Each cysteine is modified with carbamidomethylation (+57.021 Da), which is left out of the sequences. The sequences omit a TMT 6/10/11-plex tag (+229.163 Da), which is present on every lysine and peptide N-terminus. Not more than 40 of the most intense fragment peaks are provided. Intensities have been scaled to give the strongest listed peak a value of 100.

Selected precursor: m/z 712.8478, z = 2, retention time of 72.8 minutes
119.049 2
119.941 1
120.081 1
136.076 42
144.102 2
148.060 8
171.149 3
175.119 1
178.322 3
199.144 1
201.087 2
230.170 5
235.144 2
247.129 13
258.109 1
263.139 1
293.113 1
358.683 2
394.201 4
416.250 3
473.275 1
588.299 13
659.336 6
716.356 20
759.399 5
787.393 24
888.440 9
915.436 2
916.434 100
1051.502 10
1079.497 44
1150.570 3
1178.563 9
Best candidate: WGDAGAEYVVE (prob. 99%)
Modifications: only the fixed ones; Formula: C62[13C]4H94N13[15N]O21; Calculated monoisotopic mass: 1423.6823 Da; Precursor mass error: -0.8 ppm; Matched intensity: 95%; Source protein: Glyceraldehyde-3-phosphate dehydrogenase (GAPDH, P04406); Species: Homo sapiens; Residues whose order the peaks leave open: none
Peaks accounted for: imm(Y) 136.076; y1 148.060; internal VV-CO 171.149; internal VV 199.144; internal AE 201.087; intact tag 230.170; internal YV-CO 235.144; y2 247.129; internal GAE 258.109; internal YV 263.139; internal EY 293.113; b1 416.250; b2 473.275; b3 588.299; b4 659.336; b5 716.356; a6 759.399; b6 787.393; a7 888.440; b7 916.434; a8 1051.502; b8 1079.497; a9 1150.570; b9 1178.563

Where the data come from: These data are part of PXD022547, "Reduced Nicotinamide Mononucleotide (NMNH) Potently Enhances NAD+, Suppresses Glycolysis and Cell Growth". The sample comes from Homo sapiens. The sample: material: cultured cells. Digestion enzyme: trypsin. The instrument was Orbitrap Fusion Lumos, and the fragmentation method was HCD.